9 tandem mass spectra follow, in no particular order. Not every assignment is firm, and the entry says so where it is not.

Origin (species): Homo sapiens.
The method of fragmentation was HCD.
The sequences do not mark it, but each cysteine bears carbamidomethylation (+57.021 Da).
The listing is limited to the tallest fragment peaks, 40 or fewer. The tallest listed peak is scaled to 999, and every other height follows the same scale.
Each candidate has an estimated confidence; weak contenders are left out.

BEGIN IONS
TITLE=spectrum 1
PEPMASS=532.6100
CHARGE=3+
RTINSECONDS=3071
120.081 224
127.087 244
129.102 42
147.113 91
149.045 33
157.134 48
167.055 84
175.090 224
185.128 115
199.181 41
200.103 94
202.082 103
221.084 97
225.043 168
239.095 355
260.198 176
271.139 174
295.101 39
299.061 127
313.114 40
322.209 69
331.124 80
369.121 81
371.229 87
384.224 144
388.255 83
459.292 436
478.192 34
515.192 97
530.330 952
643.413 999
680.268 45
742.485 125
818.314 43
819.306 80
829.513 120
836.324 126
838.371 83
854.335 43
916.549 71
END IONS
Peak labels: 147.113 -> y1 +K, 260.198 -> y2 +L, 388.255 -> y3 +Q, 459.292 -> y4 +A, 530.330 -> y5 +A, 643.413 -> y6 +L, 322.209 -> y6++, 742.485 -> y7 +V, 829.513 -> y8 +S, 916.549 -> y9 +S, 680.268 -> b6, 854.335 -> b8 +SS, 129.102 -> y1-H2O, 371.229 -> y3-NH3, 515.192 -> b5-H2O, 836.324 -> b8-H2O, 175.090 -> a2, 157.134 -> int LA-CO, 185.128 -> int LA, 200.103 -> int AQ, 202.082 -> int NS, 271.139 -> int AAQ, 313.114 -> int NSE-H2O, 331.124 -> int NSE, 384.224 -> int LAAQ, 478.192 -> int NSEF, 120.081 -> Imm-F
Possible sequences:
1. AMNSEFSSVLAAQLK | near certain, 99%
Species: Homo sapiens; Residues the ladder does not order: A1-F6

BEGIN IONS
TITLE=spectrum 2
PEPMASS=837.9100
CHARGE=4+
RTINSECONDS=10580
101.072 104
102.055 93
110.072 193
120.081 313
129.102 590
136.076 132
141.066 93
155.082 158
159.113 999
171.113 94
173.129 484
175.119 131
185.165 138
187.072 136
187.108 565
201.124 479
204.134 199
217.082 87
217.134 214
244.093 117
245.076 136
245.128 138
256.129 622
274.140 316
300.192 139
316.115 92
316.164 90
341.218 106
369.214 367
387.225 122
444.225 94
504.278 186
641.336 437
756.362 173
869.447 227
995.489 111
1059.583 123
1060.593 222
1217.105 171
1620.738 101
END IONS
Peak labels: 204.134 -> y2 +GK, 504.278 -> y5 +GKD, 641.336 -> y6 +H, 756.362 -> y7 +D, 869.447 -> y8 +L, 1620.738 -> y14, 995.489 -> y18++, 1217.105 -> y22++, 187.108 -> b2 +SV, 274.140 -> b3 +S, 387.225 -> b4 +L, 129.102 -> y1-H2O, 256.129 -> b3-H2O, 369.214 -> b4-H2O, 159.113 -> a2, 171.113 -> int VA, 173.129 -> int SL-CO, 187.072 -> int AD, 201.124 -> int SL, 217.082 -> int SE, 217.134 -> int PF-CO, 244.093 -> int EN, 245.076 -> int DE, 245.128 -> int PF, 300.192 -> int VSL, 316.115 -> int ADE, 316.164 -> int PFA, 444.225 -> int PFAQ, 101.072 -> Imm-Q, 102.055 -> Imm-E, 110.072 -> Imm-H, 120.081 -> Imm-F
Possible sequences:
1. SVSLVADENPFAQGALKSEDCFILDHGKDGK picked at isotope +1 | likely, 75%
2. SVSLVADEN[Deamidated]PFAQGALKSEDCFILDHGKDGK | long shot, 10%
Species: Homo sapiens

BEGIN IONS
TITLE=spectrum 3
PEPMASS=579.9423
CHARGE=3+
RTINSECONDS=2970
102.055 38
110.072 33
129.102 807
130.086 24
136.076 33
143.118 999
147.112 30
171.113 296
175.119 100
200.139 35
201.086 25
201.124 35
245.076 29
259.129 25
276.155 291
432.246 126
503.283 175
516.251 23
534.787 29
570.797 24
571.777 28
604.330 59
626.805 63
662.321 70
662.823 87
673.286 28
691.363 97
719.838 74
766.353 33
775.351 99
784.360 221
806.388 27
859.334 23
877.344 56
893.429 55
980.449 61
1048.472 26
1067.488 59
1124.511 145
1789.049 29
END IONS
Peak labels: 276.155 -> y2 +KE, 432.246 -> y4 +GV, 503.283 -> y5 +A, 604.330 -> y6 +T, 691.363 -> y7 +S, 806.388 -> y8 +D, 893.429 -> y9 +S, 980.449 -> y10 +S, 1067.488 -> y11 +S, 1124.511 -> y12 +G, 626.805 -> y13++ +K, 662.321 -> y14++ +A, 719.838 -> y15++ +D, 784.360 -> y16++ +E, 171.113 -> b2 +AV, 259.129 -> y2-NH3, 775.351 -> y16-H2O++, 143.118 -> a2, 200.139 -> int AK, 245.076 -> int ED, 102.055 -> Imm-E, 662.823 -> y14++ 13C
Possible sequences:
1. AVEDAKGSSSDSTAGVKE | near certain, 99%
Species: Homo sapiens; Residues the ladder does not order: A1-V2, G15-V16, K17-E18

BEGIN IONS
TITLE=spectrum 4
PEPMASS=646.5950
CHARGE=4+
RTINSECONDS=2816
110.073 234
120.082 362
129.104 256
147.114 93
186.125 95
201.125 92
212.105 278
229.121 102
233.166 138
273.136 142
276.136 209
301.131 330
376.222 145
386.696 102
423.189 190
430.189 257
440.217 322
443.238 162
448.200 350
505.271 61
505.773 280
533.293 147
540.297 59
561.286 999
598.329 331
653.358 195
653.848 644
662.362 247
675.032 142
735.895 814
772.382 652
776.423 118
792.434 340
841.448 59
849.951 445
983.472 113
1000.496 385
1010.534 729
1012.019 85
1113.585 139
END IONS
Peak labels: 147.114 -> y1 +K, 376.222 -> y4 +SAA, 505.271 -> y5 +E, 776.423 -> y8 +SAL, 1010.534 -> y10 +PH, 505.773 -> y10++, 598.329 -> y12++ +GK, 662.362 -> y13++ +Q, 735.895 -> y14++ +F, 792.434 -> y15++ +L, 849.951 -> y16++ +D, 675.032 -> y19+++ +PNL, 301.131 -> b2 +HY, 448.200 -> b3 +F, 561.286 -> b4 +L, 772.382 -> b6 +PN, 386.696 -> b6++, 443.238 -> b7++ +L, 1000.496 -> b8 +D, 1113.585 -> b9 +L, 129.104 -> y1-H2O, 201.125 -> y2-NH3, 653.358 -> y13-H2O++, 653.848 -> y13-NH3++, 841.448 -> y16-NH3++, 430.189 -> b3-H2O, 983.472 -> b8-NH3, 273.136 -> a2, 533.293 -> a4, 186.125 -> int GK, 212.105 -> int PN, 229.121 -> int LD, 276.136 -> int FQ, 440.217 -> int PNLD, 110.073 -> Imm-H, 120.082 -> Imm-F
Possible sequences:
1. HYFLPNLDLFQGKPHSALESAAK | near certain, 99%
Species: Homo sapiens; Residues the ladder does not order: H1-Y2, P5-N6, G12-K13, P14-H15, S16-L18, S20-A22

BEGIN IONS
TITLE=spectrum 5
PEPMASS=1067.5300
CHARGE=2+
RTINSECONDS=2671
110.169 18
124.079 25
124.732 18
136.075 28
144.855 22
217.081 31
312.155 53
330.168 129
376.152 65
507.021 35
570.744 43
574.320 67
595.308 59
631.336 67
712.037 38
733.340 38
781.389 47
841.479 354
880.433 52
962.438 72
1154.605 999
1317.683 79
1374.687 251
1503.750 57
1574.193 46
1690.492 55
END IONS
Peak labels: 574.320 -> y5, 841.479 -> y8 +PLG, 1154.605 -> y11 +PSE, 1317.683 -> y12 +Y, 1374.687 -> y13 +G, 330.168 -> b3 +LSE, 631.336 -> b6 +VTT, 1503.750 -> b14, 312.155 -> b3-H2O, 962.438 -> b9-H2O, 217.081 -> int SE, 136.075 -> Imm-Y
Possible sequences:
1. LSEVTTEGYPSEPLGGLEQK | very likely, 90%
Species: Homo sapiens; Residues the ladder does not order: L1-E3, V4-T6, P10-E12, P13-L14, G16-K20

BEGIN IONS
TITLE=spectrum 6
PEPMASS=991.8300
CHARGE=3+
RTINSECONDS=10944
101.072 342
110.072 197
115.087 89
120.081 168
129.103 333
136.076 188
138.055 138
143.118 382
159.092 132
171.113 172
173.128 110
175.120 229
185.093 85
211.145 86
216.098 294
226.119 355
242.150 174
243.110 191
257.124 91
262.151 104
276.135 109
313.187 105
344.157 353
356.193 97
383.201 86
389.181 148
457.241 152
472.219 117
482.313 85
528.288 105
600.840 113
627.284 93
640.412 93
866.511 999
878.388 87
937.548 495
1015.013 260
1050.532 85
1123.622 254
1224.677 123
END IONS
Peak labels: 640.412 -> y6, 866.511 -> y8 +PE, 937.548 -> y9 +A, 1123.622 -> y10 +W, 1224.677 -> y11 +T, 216.098 -> b2 +SQ, 344.157 -> b3 +Q, 457.241 -> b4 +L, 211.145 -> int PL, 226.119 -> int PQ, 242.150 -> int QL, 243.110 -> int QGG, 257.124 -> int QQ, 313.187 -> int QLA, 383.201 -> int PER, 389.181 -> int PQY, 101.072 -> Imm-Q, 136.076 -> Imm-Y, 159.092 -> Imm-W
Possible sequences:
1. SQQLAPQYTYAQGGQQTWAPERPLVGV | very likely, 90%
Species: Homo sapiens; Residues the ladder does not order: S1-Q2, A5-Q16, P20-E21, R22-V27

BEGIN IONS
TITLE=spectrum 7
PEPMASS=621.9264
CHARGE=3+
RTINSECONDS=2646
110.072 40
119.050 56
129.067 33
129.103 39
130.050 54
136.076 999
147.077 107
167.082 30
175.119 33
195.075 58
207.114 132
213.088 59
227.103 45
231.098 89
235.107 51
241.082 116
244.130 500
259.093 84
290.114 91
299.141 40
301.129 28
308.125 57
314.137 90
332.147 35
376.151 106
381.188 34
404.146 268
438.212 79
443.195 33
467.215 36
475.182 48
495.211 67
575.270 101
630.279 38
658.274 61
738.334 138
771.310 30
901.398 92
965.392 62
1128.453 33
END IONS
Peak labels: 147.077 -> y1 +Q, 244.130 -> y2 +P, 381.188 -> y3 +H, 438.212 -> y4 +G, 575.270 -> y5 +H, 738.334 -> y6 +Y, 901.398 -> y7 +Y, 259.093 -> b2 +EE, 129.067 -> y1-H2O, 130.050 -> y1-NH3, 227.103 -> y2-NH3, 241.082 -> b2-H2O, 404.146 -> b3-H2O, 475.182 -> b4-H2O, 231.098 -> a2, 207.114 -> int YA-CO, 235.107 -> int YA, 290.114 -> int YGS-H2O, 301.129 -> int YH, 308.125 -> int YGS, 332.147 -> int HGH, 495.211 -> int YHGH, 110.072 -> Imm-H, 136.076 -> Imm-Y
Possible sequences:
1. EEYAYGSYYYHGHPQ | near certain, 99%
Species: Homo sapiens; Residues the ladder does not order: Y3-Y8

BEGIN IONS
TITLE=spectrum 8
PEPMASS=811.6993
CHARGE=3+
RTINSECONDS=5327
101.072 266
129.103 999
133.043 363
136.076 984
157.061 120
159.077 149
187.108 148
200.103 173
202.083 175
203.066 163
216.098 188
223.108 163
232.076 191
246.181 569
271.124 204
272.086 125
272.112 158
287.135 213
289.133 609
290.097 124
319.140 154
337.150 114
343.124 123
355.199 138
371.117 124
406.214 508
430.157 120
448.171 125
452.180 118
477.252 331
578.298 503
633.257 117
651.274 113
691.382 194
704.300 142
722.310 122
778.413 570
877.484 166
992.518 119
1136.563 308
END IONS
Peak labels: 246.181 -> y2 +KV, 406.214 -> y3 +C, 477.252 -> y4 +A, 578.298 -> y5 +T, 691.382 -> y6 +L, 778.413 -> y7 +S, 877.484 -> y8 +V, 992.518 -> y9 +D, 1136.563 -> y11 +GS, 202.083 -> b3 +GGS, 452.180 -> b5 +YS, 651.274 -> b7 +QA, 722.310 -> b8 +A, 704.300 -> b8-H2O, 159.077 -> int AS, 187.108 -> int VS, 200.103 -> int QA, 203.066 -> int SD, 216.098 -> int SQ, 232.076 -> int AC, 272.086 -> int SSD-H2O, 287.135 -> int SQA, 289.133 -> int CK, 290.097 -> int SSD, 101.072 -> Imm-Q, 133.043 -> Imm-C(cam), 136.076 -> Imm-Y
Possible sequences:
1. GGSYSQAASSDSAQGSDVSLTACKV | near certain, 99%
Residues the ladder does not order: G1-S3, Y4-S5, Q6-A7, S9-Q14, G15-S16, K24-V25

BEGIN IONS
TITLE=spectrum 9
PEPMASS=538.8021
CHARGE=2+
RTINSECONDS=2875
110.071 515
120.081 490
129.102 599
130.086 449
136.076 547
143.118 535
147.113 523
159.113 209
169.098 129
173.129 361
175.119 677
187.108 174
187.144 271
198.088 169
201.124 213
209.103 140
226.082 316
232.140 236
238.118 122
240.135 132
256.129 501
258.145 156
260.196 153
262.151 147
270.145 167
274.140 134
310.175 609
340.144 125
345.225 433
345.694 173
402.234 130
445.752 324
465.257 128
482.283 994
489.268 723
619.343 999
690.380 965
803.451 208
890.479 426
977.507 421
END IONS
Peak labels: 175.119 -> y1 +R, 232.140 -> y2 +G, 345.225 -> y3 +L, 482.283 -> y4 +H, 619.343 -> y5 +H, 310.175 -> y5++, 690.380 -> y6 +A, 345.694 -> y6++, 402.234 -> y7++ +L, 445.752 -> y8++ +S, 489.268 -> y9++ +S, 187.108 -> b2 +VS, 274.140 -> b3 +S, 465.257 -> y4-NH3, 169.098 -> b2-H2O, 256.129 -> b3-H2O, 159.113 -> a2, 173.129 -> int SL-CO, 201.124 -> int SL, 209.103 -> int AH, 110.071 -> Imm-H
Possible sequences:
1. VSSLAHHLGR | near certain, 99%
Species: Homo sapiens; Residues the ladder does not order: none